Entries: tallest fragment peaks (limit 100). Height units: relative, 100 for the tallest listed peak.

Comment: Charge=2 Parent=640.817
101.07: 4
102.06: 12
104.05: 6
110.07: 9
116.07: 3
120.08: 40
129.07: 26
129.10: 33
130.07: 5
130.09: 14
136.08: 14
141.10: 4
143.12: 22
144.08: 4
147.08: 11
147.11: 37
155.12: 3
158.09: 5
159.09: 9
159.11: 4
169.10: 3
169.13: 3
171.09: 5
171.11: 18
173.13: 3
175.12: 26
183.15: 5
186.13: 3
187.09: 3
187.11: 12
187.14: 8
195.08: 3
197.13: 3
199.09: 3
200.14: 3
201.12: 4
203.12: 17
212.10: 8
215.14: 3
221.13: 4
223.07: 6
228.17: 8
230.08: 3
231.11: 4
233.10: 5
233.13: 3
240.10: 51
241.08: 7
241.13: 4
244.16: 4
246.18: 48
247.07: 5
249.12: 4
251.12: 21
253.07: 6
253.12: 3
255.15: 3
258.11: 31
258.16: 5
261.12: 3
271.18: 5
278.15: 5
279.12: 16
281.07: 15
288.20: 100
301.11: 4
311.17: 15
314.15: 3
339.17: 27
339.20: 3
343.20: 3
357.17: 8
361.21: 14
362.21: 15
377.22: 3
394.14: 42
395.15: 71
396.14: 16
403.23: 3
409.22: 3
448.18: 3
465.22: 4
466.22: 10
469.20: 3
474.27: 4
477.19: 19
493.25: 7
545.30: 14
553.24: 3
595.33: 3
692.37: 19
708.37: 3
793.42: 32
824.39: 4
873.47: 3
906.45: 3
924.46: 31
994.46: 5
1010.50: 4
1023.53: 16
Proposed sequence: EQVMTFAADIR
Match probability: 99%
Competing matches: none close
Modified residues: none
Formula: C55H89N15O18S
Backbone bonds with an ion: 9 of 10
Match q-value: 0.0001
Protein: Large ribosomal subunit protein uL6m (mrpl6, Q7RZF0)
Protein positions: 217-227
Organism: Neurospora crassa
Stretches of unproven order: E1-Q2
What each peak is:
ion	m/z
Q immonium	101.07
a1+	102.06
M immonium	104.05
F immonium	120.08
y1-NH3+	158.09
y1+	175.12
b2-H2O+	240.10
b2-NH3+	241.08
b2+	258.11
y2-NH3+	271.18
y2+	288.20
b3-H2O+	339.17
b3+	357.17
y3+	403.23
y4+	474.27
y5+	545.30
y6+	692.37
y7+	793.42
y8-H2O+	906.45
y8+	924.46
y9+	1023.53

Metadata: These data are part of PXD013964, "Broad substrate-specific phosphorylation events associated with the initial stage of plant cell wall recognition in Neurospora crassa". The specimen is from Neurospora crassa. Sample conditions: strain: FGSC 2489; genotype: wild type; medium: Vogel's salts, pre-grown on 2% sucrose; treatment: glucomannodextrins; dose: 2 mM; time: 2 minute. Protease used: trypsin. Spectrometer: Q Exactive.